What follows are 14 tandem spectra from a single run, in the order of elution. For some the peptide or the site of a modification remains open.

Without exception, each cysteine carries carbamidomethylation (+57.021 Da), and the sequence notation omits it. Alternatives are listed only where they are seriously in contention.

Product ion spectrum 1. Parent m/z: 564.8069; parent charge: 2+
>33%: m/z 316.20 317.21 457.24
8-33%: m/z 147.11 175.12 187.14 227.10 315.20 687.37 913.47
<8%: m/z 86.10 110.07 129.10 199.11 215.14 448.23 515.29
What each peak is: 175.12: y1, 515.29: y4, 687.37: y6, 913.47: y8, 457.24: y8++, 215.14: b2, 448.23: y8-H2O++, 187.14: a2, 199.11: int. TP, 227.10: int. PE, 86.10: imm L/I
Sequence: LTPETAPKDR selected as M+1
Conf.: moderate, 80%
Other possibilities: other [very low, 20%]
Observed mass: 1127.599 Da (M+1 peak)

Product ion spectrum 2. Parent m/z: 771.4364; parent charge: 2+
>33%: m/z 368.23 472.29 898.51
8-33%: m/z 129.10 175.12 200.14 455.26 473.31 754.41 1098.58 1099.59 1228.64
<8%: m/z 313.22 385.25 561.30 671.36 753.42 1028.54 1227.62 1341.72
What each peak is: 898.51: y8, 1098.58: y10, 1227.62: y11, 200.14: b2, 313.22: b3, 129.10: y1-H2O
Sequence: AKLEAEPVNDGLRK selected as M+2
Conf.: moderate, 80%
Other possibilities: other [very low, 20%]
Observed mass: 1540.858 Da (M+2 peak)

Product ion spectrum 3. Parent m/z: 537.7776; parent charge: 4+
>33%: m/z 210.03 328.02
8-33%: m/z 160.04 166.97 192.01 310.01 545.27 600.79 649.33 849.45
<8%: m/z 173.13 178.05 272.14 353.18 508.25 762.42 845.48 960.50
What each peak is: 649.33: y6, 762.42: y7, 849.45: y8, 272.14: b2, 508.25: b10++, 600.79: b12++
Sequence: RN(deam)GKVVMGGDGQVSLGNTVMK
Conf.: high, 85%
Other possibilities: other [very low, 15%]
Modifications: deamidation on N2
Elemental formula: C88H154N28O30S2
Cleavages seen: 6 of 20
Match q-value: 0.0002
Observed mass: 2147.081 Da
Residues the ladder does not order: R1-N2, G3-D10, G11-Q12, G16-K21

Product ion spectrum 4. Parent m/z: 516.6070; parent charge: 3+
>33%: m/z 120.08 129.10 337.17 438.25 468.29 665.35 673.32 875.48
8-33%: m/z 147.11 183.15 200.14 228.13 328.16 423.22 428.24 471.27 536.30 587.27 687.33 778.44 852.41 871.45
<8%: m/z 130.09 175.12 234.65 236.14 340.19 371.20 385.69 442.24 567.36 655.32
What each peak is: 147.11: y1, 423.22: y3, 536.30: y4, 665.35: y5, 778.44: y6, 875.48: y7, 438.25: y7++, 471.27: b4, 236.14: b4++, 673.32: b6, 337.17: b6++, 385.69: b7++, 442.24: b8++, 129.10: y1-H2O, 130.09: y1-NH3, 655.32: b6-H2O, 328.16: b6-H2O++, 340.19: int. PLE, 120.08: imm F
Sequence: ARKN(deam)SDPLEIFEK
Conf.: high, 95%
Modifications: deamidation on N4
Elemental formula: C68H110N18O23
Cleavages seen: 7 of 12
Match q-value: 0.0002
Observed mass: 1546.799 Da
Residues the ladder does not order: A1-N4, S5-D6, F11-E12

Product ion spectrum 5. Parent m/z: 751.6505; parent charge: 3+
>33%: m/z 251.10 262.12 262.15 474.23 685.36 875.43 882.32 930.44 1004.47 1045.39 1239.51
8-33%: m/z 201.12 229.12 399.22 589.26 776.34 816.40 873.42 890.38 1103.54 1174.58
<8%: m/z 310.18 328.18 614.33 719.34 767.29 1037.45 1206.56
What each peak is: 767.29: y5, 882.32: y6, 1045.39: y7, 614.33: b5, 685.36: b6, 816.40: b7, 873.42: b8, 930.44: b9, 1206.56: b11, 262.12: int. GGF
Sequence: NRTLEAMGGFEYDNCCWK selected as M+2
Conf.: high, 90%
Modifications: only the fixed ones
Elemental formula: C95H139N27O31S3
Cleavages seen: 8 of 17
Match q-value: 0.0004
Observed mass: 2251.930 Da (M+2 peak)
Residues the ladder does not order: N1-E5, F10-E11, N14-K18

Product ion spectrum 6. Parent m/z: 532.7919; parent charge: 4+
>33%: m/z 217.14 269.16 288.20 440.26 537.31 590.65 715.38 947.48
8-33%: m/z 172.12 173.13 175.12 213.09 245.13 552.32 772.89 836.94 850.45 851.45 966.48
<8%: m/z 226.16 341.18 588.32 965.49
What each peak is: 175.12: y1, 288.20: y2, 552.32: y9++, 715.38: y12++, 772.89: y13++, 836.94: y14++, 590.65: y15+++, 245.13: b2, 341.18: b6-NH3++, 217.14: a2, 213.09: int. DP, 226.16: int. PK
Sequence: MLLPKDPNDGRNVFLEIR selected as M+1
Conf.: high, 90%
Modifications: none
Elemental formula: C94H155N27O27S
Cleavages seen: 8 of 17
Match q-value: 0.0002
Observed mass: 2127.138 Da (M+1 peak)
Residues the ladder does not order: M1-L2, P7-D9, G10-E16

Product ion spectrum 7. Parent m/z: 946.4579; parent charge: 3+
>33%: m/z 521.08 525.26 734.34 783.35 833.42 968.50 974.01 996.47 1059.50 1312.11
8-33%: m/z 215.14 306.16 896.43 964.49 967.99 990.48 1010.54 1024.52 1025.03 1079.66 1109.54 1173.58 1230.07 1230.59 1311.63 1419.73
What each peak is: 833.42: y7, 1059.50: y9, 990.48: y17++, 1230.07: y21++, 1311.63: y22++, 215.14: b2
Sequence: TIYNSFMFYTGNPKLPEYHAVMGR selected as M+1
Conf.: low, 40%
Other possibilities: TIYN(deam)SFMFYTGNPKLPEYHAVMGR [very low, 15%]; other [low, 45%]
Deamidation and a 13C precursor both add about 1 Da.
Observed mass: 2836.352 Da (M+1 peak)

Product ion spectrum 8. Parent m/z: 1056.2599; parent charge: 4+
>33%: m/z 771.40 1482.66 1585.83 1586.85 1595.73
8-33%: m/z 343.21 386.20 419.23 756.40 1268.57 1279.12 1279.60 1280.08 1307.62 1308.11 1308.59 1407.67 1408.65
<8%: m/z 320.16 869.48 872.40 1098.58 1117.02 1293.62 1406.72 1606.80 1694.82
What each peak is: 343.21: y3, 771.40: y7, 386.20: y7++, 1279.12: y22++, 1307.62: y23++, 1407.67: y25++, 1293.62: b11, 1406.72: b12, 1606.80: b14, 1117.02: b20++
Sequence: IEQFFTHIGYGIAEGPEVEDDYHNFEALNIPGHHPAR selected as M+2
Conf.: low, 40%
Other possibilities: IEQFFTHIGYGIAEGPEVEDDYHN(deam)FEALNIPGHHPAR selected as M+1 [very low, 10%]; IEQFFTHIGYGIAEGPEVEDDYHNFEALN(deam)IPGHHPAR selected as M+1 [very low, 10%]; other [low, 40%]
Deamidation and a 13C precursor both add about 1 Da.
Observed mass: 4221.010 Da (M+2 peak)

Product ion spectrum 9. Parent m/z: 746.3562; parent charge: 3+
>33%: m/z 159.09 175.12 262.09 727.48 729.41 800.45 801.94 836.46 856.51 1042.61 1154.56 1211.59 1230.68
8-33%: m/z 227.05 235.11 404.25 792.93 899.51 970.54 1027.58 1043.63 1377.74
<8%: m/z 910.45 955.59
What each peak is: 404.25: y3, 727.48: y6, 856.51: y7, 955.59: y8, 1042.61: y9, 1230.68: y11, 1377.74: y12, 262.09: b2, 235.11: int. YA
Sequence: TCYAESFFGMSVEPLIKEK selected as M+1
Conf.: high, 90%
Modifications: only the fixed ones
Elemental formula: C101H154N22O31S2
Cleavages seen: 8 of 18
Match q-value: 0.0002
Observed mass: 2236.047 Da (M+1 peak)
Residues the ladder does not order: T1-C2, Y3-F7, G9-M10, P14-I16, K17-K19

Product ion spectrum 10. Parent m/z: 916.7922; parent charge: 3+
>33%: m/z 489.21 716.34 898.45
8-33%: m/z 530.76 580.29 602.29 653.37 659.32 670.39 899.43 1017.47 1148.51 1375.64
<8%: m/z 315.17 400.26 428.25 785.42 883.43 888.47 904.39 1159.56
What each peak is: 904.39: y7, 1017.47: y8, 1148.51: y9, 1375.64: y12, 1159.56: b11, 580.29: b11++
Sequence: VPPHSIEAEQAVLGGLMLDNNAWER selected as M+2
Conf.: low, 60%
Other possibilities: other [low, 40%]
Observed mass: 2747.355 Da (M+2 peak)

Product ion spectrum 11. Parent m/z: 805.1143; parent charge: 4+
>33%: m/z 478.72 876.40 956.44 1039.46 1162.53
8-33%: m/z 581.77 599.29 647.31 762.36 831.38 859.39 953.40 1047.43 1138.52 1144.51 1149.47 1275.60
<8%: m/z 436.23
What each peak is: 647.31: y7, 859.39: y9, 956.44: y10, 478.72: y10++, 1144.51: y12, 953.40: y19++, 1047.43: y21++, 1149.47: y23++
Sequence: GATIYAELVGFGMSGDAYHMTSPPDSGEGAAR selected as M+2
Conf.: low, 40%
Other possibilities: GATIYAELVGFGMSGDAYHMTSPPDTGDGAAR selected as M+2 [very low, 15%]; other [low, 45%]
More than one sequence is compatible with the scan.
Observed mass: 3216.428 Da (M+2 peak)

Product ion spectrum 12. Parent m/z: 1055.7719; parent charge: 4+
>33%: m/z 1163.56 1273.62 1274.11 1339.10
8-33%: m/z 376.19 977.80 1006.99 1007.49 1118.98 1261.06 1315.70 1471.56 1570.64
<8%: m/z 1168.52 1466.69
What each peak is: 1006.99: y17++, 1163.56: y20++, 1273.62: y22++
Sequence: ASAGLILSEATSVSPMGVGYPDTPGIWNDEQVRGWNNVTK selected as M+3
Conf.: low, 60%
Other possibilities: other [low, 40%]
Observed mass: 4219.058 Da (M+3 peak)

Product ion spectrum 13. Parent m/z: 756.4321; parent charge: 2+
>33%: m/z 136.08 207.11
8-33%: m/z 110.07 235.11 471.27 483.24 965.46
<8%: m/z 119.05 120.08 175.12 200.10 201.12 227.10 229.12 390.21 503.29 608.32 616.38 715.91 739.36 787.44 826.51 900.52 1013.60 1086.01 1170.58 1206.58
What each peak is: 175.12: y1, 787.44: y7, 900.52: y8, 1013.60: y9, 200.10: b2
Sequence: AQANILLVVDDLAR selected as M+1
Conf.: high, 85%
Other possibilities: other [very low, 15%]
Modifications: none
Elemental formula: C66H115N19O21
Cleavages seen: 5 of 13
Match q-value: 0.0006
Observed mass: 1510.850 Da (M+1 peak)
Residues the ladder does not order: A1-Q2, A3-I5, V8-A13

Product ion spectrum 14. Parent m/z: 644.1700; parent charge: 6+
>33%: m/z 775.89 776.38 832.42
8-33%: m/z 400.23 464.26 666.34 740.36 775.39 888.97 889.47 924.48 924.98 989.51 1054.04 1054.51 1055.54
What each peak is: 989.51: y9-NH3
Sequence: LDNGSGLAGQGALAAVGLNSGTSKAGLVADTSFSLNGLEVK
Conf.: very low, 25%
Other possibilities: QFFDKTLLLAGCINHGHEILAAQLLGADLAYMGTR selected as M+2 [very low, 20%]; other [low, 55%]
More than one sequence is compatible with the scan.
Observed mass: 3858.976 Da

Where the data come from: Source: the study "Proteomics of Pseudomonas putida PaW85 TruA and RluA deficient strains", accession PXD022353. The specimen is from Pseudomonas putida KT2440. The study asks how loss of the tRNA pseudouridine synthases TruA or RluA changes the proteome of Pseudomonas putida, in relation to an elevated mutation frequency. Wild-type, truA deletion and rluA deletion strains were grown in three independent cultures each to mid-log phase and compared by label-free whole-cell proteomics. The sample: strain: PaW85 (KT2440 isogenic); material: whole cells; genotype: rluA deletion; medium: M9 glucose + casamino acids; time: mid-log phase. Enzyme used for proteolysis: trypsin. Analysis was carried out on LTQ Orbitrap XL.